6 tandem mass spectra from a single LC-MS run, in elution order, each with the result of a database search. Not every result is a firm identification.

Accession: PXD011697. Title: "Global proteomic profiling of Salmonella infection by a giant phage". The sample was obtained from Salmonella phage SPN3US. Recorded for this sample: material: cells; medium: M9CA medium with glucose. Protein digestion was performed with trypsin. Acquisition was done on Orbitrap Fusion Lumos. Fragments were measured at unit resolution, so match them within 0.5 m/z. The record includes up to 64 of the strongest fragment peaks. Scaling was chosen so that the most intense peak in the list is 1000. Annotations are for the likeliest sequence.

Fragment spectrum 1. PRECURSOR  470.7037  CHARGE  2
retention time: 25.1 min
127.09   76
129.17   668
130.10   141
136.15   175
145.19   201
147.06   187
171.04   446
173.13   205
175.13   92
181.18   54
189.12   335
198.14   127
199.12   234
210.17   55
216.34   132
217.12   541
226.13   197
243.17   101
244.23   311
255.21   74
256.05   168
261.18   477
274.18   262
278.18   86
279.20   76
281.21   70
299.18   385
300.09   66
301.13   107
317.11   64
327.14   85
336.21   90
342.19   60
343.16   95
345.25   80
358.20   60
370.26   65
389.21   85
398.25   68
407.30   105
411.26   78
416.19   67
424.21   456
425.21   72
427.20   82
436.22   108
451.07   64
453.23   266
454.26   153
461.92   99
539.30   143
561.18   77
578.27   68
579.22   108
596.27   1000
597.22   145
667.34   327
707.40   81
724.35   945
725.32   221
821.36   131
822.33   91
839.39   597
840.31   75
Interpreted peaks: 147.06 y1, 261.18 y2, 424.21 y3, 539.30 y4, 596.27 y5, 667.34 y6, 724.35 y7, 839.39 y8, 217.12 b2, 274.18 b3, 345.25 b4, 129.17 y1-H2O, 243.17 y2-H2O, 578.27 y5-H2O, 579.22 y5-NH3, 821.36 y8-H2O, 411.26 y8-H2O^2+, 199.12 b2-H2O, 256.05 b3-H2O, 327.14 b4-H2O, 189.12 a2, 317.11 a4, 461.92 precursor-H2O^2+, 136.15 imm Y, 425.21 y3 M+1, 597.22 y5 M+1, 725.32 y7 M+1, 840.31 y8 M+1
Sequence: TN[Deamidated]GAGDYNK - confident, 98%
Monoisotopic mass: 939.3934 Da | Error: -0.6 ppm | Bonds covered: 8 of 8 | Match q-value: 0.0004 | Observed mass: 939.393 Da

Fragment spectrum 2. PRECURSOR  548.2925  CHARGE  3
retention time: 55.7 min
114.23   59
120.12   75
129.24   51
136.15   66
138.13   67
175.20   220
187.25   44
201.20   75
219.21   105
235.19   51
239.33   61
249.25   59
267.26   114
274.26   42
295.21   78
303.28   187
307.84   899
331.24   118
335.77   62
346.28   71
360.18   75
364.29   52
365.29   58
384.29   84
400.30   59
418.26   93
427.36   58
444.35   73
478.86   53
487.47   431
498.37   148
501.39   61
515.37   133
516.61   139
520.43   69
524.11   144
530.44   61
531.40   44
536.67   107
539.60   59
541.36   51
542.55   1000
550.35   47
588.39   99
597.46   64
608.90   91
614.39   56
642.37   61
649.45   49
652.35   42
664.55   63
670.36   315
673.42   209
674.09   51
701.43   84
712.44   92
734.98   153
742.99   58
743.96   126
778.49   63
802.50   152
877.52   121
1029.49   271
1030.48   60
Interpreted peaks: 175.20 y1, 331.24 y2, 444.35 y3, 515.37 y4, 614.39 y5, 307.84 y5^2+, 365.29 y6^2+, 487.47 y8^2+, 608.90 y10^2+, 673.42 y11^2+, 541.36 b4, 670.36 b5, 335.77 b5^2+, 384.29 b6^2+, 1029.49 b8, 734.98 b12^2+, 498.37 y4-NH3, 597.46 y5-NH3, 712.44 y6-NH3, 652.35 b5-H2O, 642.37 a5, 542.55 precursor-H2O^3+, 120.12 imm F, 1030.48 b8 M+1
Sequence: [Acetyl]-VRENEPFDVALRR - leaning, 75%
Observed mass: 1641.856 Da

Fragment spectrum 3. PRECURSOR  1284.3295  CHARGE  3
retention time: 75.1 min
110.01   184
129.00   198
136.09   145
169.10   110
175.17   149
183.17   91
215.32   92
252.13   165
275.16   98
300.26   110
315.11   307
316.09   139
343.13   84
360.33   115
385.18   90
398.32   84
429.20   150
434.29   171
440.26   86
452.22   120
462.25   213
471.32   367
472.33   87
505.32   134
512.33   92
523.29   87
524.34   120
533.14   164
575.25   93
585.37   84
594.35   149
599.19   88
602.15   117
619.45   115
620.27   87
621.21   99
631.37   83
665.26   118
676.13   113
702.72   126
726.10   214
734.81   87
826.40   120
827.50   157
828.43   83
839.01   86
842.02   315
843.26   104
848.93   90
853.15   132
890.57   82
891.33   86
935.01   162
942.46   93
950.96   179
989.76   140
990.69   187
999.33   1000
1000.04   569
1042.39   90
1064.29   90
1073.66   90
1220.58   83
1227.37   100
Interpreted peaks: 315.11 y3, 452.22 y4, 523.29 y5, 594.35 y6, 665.26 y7, 950.96 y20^2+, 999.33 y21^2+, 300.26 b3, 429.20 b4, 826.40 b8, 842.02 b15^2+, 434.29 y4-H2O, 505.32 y5-H2O, 169.10 b2-H2O, 110.01 imm H, 136.09 imm Y
Sequence: ADLEKPTAYNTYTITGLPPGPIASPSEASLQAAAHPAK as its M+2 isotope - fairly confident, 90%
Monoisotopic mass: 3847.9632 Da | Bonds covered: 11 of 37 | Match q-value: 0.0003 | Observed mass: 3849.967 Da (M+2 peak)

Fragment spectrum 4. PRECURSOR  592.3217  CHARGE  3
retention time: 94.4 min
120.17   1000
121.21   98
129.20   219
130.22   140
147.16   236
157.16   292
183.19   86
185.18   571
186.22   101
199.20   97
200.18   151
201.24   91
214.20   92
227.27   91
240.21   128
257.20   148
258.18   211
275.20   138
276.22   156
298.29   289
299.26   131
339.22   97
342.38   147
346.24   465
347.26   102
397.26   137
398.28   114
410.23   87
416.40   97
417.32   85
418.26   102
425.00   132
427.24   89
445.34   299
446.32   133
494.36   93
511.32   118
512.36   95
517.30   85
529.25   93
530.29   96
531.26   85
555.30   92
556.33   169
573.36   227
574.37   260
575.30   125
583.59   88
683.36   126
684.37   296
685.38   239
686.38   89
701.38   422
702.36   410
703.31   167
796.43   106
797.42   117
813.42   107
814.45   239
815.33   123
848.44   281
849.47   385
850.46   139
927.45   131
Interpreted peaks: 147.16 y1, 275.20 y2, 346.24 y3, 445.34 y4, 573.36 y5, 701.38 y6, 848.44 y7, 185.18 b2, 298.29 b3, 397.26 b4, 511.32 b5, 814.45 b8, 927.45 b9, 257.20 y2-H2O, 258.18 y2-NH3, 556.33 y5-NH3, 684.37 y6-NH3, 494.36 b5-NH3, 157.16 a2, 120.17 imm F, 815.33 b8 M+1
Sequence: IAIVNMGN[Deamidated]LFQQVAQK - tentative, 60%; else IAIVN[Deamidated]MGNLFQQVAQK - doubtful, 30%; else IAIVNMGNLFQ[Deamidated]QVAQK - doubtful, 5%
Observed mass: 1773.943 Da

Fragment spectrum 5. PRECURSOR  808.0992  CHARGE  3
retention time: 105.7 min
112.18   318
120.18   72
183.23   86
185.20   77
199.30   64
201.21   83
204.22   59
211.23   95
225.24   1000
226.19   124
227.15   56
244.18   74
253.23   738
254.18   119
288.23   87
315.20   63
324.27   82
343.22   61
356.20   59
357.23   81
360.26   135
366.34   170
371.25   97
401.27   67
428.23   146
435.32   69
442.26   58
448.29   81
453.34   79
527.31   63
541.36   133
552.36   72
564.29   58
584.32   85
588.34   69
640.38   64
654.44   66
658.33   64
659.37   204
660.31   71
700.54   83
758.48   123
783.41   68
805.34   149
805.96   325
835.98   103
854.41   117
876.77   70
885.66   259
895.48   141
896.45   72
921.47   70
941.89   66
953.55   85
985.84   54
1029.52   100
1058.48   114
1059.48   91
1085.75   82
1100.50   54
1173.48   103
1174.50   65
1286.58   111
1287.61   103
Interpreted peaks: 360.26 y3, 588.34 y5, 659.37 y6, 758.48 y7, 895.48 y8, 448.29 y8^2+, 1058.48 y9, 1173.48 y10, 1286.58 y11, 700.54 y12^2+, 805.34 y14^2+, 885.66 y15^2+, 921.47 y16^2+, 1085.75 y19^2+, 253.23 b2, 366.34 b3, 453.34 b4, 343.22 y3-NH3, 435.32 b4-H2O, 564.29 b5-H2O, 112.18 a1, 225.24 a2, 660.31 y6 M+1, 896.45 y8 M+1, 1059.48 y9 M+1, 1174.50 y10 M+1, 1287.61 y11 M+1
Sequence: [Delta:H(2)C(2)]-LLLSEAC[Carbamidomethyl]PLILDYHVALDNAR - fairly confident, 90%
Monoisotopic mass: 2421.2726 Da | Error: +1.3 ppm | Bonds covered: 15 of 20 | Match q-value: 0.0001 | Observed mass: 2421.276 Da

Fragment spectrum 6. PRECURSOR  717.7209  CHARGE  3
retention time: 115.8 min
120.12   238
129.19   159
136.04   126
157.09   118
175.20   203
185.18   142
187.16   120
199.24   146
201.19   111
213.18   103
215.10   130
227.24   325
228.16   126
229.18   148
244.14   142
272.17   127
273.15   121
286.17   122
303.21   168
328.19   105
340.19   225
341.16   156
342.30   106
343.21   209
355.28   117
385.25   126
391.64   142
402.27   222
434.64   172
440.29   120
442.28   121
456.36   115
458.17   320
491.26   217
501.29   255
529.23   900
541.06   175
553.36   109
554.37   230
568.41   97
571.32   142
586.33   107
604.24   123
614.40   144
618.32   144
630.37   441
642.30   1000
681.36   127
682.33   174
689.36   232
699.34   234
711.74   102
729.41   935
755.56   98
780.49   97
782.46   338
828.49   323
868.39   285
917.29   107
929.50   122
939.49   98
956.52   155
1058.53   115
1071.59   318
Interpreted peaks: 175.20 y1, 303.21 y2, 402.27 y3, 501.29 y4, 630.37 y5, 729.41 y6, 828.49 y7, 956.52 y8, 1071.59 y9, 755.56 y13^2+, 458.17 b4, 529.23 b5, 642.30 b6, 868.39 b8, 491.26 b9^2+, 541.06 b10^2+, 157.09 y1-H2O, 286.17 y2-NH3, 385.25 y3-NH3, 939.49 y8-NH3
Sequence: [Acetyl]-VMGQALPELVDQVVEVVQR - fairly confident, 85%
Monoisotopic mass: 2150.1405 Da | Error: +0.2 ppm | Bonds covered: 14 of 18 | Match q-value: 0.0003 | Observed mass: 2150.141 Da